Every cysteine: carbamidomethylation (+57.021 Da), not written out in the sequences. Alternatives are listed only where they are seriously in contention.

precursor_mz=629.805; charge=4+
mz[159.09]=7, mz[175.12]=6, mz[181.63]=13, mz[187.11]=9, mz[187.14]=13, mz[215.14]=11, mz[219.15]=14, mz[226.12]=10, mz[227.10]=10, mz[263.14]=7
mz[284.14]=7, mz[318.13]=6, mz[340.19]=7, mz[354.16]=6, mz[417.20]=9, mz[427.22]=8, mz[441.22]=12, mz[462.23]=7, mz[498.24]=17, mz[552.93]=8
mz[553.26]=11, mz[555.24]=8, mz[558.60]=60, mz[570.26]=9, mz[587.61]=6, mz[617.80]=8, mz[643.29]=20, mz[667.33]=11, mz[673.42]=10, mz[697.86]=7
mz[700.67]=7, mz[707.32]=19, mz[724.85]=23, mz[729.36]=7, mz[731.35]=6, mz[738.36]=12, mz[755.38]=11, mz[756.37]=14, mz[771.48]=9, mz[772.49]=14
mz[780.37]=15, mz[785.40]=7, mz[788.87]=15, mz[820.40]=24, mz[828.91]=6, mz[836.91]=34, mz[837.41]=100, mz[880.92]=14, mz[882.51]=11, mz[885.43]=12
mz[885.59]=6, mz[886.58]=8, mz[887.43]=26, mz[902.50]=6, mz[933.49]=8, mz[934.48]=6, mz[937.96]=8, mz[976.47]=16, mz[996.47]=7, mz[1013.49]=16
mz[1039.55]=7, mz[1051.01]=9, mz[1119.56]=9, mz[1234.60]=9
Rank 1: VSETPELSPQDVDWILHEHER (confident, 99%)
Modifications: none
Share of listed intensity explained: 57%
Backbone bonds with an ion: 17 of 20
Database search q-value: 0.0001
Protein's organism: Saccharomyces cerevisiae
Measured neutral mass: 2515.191 Da
Stretches of unproven order: V1-S2, E3-T4, P5-E6
Interpreted peaks: y1 (175.12); y3 (441.22); y4 (570.26); y5 (707.32); y5 2+ (354.16); y6 (820.40); y7 (933.49); y8 (1119.56); y9 (1234.60); y9 2+ (617.80); y10 2+ (667.33); y11 2+ (724.85); y12 2+ (788.87); y13 2+ (837.41); y13 3+ (558.60); y14 2+ (880.92); y14 3+ (587.61); y17 3+ (700.67); b2 (187.11); b4 (417.20); b6 (643.29); b7 (756.37); b19 3+ (738.36); y12-NH3 2+ (780.37); internal PQ (226.12); internal PE (227.10); internal SET (318.13); internal PEL (340.19); internal PELS (427.22); internal PQDVD (555.24); imm W (159.09)

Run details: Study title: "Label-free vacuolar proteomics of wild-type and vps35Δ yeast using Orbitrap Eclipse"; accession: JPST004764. Derived from Saccharomyces cerevisiae. Digested with trypsin. Instrument = Orbitrap Eclipse; fragmentation = HCD.